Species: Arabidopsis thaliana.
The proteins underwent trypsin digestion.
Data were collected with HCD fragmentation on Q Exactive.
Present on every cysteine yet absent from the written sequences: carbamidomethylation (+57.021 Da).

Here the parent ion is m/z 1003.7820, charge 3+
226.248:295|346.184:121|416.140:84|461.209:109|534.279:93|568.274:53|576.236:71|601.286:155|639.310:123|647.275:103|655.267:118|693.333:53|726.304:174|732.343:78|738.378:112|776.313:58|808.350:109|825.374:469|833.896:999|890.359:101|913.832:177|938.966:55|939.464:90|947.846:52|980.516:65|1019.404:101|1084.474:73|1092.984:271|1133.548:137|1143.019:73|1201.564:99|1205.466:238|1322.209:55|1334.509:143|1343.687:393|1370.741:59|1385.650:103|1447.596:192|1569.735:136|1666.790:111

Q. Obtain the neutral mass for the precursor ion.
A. 3008.324 Da, found by subtracting 1.00728 from the m/z and multiplying the difference by 3.

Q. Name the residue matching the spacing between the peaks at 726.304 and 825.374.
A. They sit 99.070 apart, and that matches valine (V) (residue mass 99.068).

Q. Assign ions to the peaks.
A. y3 at 346.184; b4 at 416.140; y4 at 461.209; internal PLNEN at 568.274; y5 at 576.236; internal PLNENA at 639.310; y6 at 647.275; b7 at 655.267; b8 at 726.304; y7 at 776.313; b9-NH3 at 808.350; b9 at 825.374; y8 at 890.359; y9 at 1019.404; y20-NH3(2+) at 1084.474; y20(2+) at 1092.984; y11 at 1205.466; y12 at 1334.509; y13 at 1447.596

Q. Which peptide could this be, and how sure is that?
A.
1. ADNDPAAAVPLNENAVLEGEENEADN[Deamidated]GNR (very strong, 98%)

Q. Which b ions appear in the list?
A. b4, b7, b8 and b9.

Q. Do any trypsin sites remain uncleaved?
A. Zero.

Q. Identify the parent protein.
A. Transmembrane protein (EBS7, Q9SZR6), residues 217 to 245.

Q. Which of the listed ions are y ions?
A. y3, y4, y5, y6, y7, y8, y9, y11, y12, y13 and y20.